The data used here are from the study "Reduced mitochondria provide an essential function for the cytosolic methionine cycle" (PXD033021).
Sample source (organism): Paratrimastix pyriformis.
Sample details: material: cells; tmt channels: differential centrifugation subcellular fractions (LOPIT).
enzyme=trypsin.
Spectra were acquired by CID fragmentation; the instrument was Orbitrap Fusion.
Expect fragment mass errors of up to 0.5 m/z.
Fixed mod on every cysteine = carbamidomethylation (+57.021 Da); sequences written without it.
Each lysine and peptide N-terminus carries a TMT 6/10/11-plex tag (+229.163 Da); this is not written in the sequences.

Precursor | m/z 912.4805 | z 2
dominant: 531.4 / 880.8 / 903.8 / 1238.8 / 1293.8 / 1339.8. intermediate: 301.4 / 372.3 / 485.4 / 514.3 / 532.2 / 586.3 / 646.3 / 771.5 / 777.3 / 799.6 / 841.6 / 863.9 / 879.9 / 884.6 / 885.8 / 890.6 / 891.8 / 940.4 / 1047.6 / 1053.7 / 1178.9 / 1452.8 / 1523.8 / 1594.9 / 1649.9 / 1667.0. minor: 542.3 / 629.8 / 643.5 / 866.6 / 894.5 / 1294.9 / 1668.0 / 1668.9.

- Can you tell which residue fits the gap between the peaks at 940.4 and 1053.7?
  The gap comes to 113.3. The residue that fits is leucine or isoleucine (L/I), residue mass 113.1.

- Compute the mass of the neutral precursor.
  The value is 1822.946 Da, the product of (m/z − 1.00728) and 2.

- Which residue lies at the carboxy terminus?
  Arginine, written R.

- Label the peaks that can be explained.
  531.4 [y4], 646.3 [y5 +D], 777.3 [y6 +M], 940.4 [y7 +Y], 1053.7 [y8 +L], 1238.8 [y10 +GQ], 1339.8 [y11 +T], 1452.8 [y12 +L], 1523.8 [y13 +A], 301.4 [b1 +A], 372.3 [b2 +A], 485.4 [b3 +L], 586.3 [b4 +T], 643.5 [b5 +G], 771.5 [b6 +Q], 884.6 [b7 +L], 1047.6 [b8 +Y], 1293.8 [b10 +MD], 1649.9 [b13 +NIE], 514.3 [y4-NH3], 866.6 [b7-H2O], 903.8 [prec-H2O²⁺], 532.2 [y4+i], 1294.9 [b10+i]

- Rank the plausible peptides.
  AALTGQLYMDNIER
Estimated probability: 99%

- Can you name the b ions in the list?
  b1, b2, b3, b4, b5, b6, b7, b8, b10 and b13.

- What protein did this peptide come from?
  Uncharacterized protein (PAPYR_3203, A0ABQ8UN09), residues 853 to 866.

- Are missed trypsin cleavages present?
  None present.